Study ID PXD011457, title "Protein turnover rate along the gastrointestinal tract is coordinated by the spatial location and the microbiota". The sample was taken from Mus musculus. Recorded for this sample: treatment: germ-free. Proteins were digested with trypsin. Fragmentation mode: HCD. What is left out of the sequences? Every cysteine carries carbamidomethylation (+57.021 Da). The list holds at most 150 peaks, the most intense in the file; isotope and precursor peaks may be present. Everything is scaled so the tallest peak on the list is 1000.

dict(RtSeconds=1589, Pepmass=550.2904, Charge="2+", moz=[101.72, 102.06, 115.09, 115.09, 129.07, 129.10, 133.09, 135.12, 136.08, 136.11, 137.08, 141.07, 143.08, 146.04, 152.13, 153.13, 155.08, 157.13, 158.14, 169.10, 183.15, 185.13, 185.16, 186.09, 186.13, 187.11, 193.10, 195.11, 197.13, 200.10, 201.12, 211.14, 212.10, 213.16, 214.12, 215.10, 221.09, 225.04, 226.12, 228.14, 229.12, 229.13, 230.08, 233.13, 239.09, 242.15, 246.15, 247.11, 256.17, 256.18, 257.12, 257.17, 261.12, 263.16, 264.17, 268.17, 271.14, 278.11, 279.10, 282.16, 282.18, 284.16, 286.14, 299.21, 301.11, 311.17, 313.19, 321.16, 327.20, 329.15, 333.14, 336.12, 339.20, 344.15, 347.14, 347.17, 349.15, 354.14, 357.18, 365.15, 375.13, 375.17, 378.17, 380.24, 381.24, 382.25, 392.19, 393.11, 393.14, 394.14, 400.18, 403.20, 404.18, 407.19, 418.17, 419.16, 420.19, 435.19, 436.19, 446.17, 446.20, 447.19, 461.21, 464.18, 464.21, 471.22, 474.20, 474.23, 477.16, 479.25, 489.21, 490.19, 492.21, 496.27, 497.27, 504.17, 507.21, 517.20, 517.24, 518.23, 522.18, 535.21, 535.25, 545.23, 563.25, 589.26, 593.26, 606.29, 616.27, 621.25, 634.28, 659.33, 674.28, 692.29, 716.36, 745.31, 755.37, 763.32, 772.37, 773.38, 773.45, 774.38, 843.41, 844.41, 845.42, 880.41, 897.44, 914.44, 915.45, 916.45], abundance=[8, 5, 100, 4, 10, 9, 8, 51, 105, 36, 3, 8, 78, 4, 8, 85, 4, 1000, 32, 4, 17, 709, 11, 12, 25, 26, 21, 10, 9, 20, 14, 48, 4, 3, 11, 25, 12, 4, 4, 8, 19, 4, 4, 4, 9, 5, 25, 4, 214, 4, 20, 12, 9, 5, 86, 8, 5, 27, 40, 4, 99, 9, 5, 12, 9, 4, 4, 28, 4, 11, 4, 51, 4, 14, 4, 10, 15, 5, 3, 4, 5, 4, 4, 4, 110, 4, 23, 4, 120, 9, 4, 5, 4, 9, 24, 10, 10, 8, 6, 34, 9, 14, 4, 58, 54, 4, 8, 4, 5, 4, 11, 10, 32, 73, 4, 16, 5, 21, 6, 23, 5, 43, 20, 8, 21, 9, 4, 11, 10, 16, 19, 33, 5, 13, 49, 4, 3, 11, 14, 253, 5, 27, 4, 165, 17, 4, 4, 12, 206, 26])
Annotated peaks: 102.06 = imm(E), 115.09 = int AA-CO, 129.07 = int AG, 135.12 = y1-H2O+, 136.08 = imm(Y), 136.11 = y1-NH3+, 137.08 = imm(Y) isotope, 143.08 = int AA, 153.13 = y1+, 157.13 = a2+, 158.14 = a2+ isotope, 185.13 = b2+, 186.09 = int AGG, 186.13 = b2+ isotope, 187.11 = int DV-CO, 193.10 = int GY-CO, 200.10 = int AAG, 201.12 = int VE-CO, 215.10 = int DV, 221.09 = int GY, 229.12 = int VE, 256.17 = b3+, 257.12 = int AAGG, 257.17 = b3+ isotope, 264.17 = y2-H2O+, 278.11 = int GGY, 279.10 = int YD, 282.18 = y2+, 299.21 = a4+, 313.19 = int LAAG, 327.20 = b4+, 336.12 = int GYD, 344.15 = int DVE, 349.15 = int AGGY, 378.17 = int YDV, 381.24 = y3+, 382.25 = y3+ isotope, 393.14 = int GGYD, 394.14 = int GGYD isotope, 435.19 = int GYDV, 479.25 = y4-NH3+, 496.27 = y4+, 497.27 = y4+ isotope, 507.21 = int YDVE, 659.33 = y5+, 716.36 = y6+, 755.37 = y7-H2O+, 773.38 = y7+, 774.38 = y7+ isotope, 844.41 = y8+, 845.42 = y8+ isotope, 897.44 = y9-H2O+, 915.45 = y9+, 916.45 = y9+ isotope
ID: ALAAGGYDVEK(+6) - 99%
Formula: C42[13C]6H76N12O17; Monoisotopic mass: 1098.5653 Da; Mass error: +0.9 ppm; Bond coverage: 9 of 10; Precursor neutral mass: 1098.566 Da; Residues whose order the peaks leave open: A1-L2